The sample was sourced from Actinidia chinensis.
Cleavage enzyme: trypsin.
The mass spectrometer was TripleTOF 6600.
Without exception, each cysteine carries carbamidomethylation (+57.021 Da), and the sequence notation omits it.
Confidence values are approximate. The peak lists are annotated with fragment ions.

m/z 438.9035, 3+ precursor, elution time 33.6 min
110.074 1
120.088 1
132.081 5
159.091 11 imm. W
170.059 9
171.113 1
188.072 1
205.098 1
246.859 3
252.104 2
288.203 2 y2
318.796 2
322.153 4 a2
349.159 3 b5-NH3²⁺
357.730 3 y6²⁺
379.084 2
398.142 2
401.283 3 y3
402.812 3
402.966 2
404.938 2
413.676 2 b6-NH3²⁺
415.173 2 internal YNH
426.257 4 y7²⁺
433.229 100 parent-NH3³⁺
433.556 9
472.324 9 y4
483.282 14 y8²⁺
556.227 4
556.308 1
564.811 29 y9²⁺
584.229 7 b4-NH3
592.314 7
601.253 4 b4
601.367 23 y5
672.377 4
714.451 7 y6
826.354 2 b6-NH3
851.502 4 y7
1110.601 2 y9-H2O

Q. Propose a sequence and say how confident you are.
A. {"WYNHIEALLR": "firm"}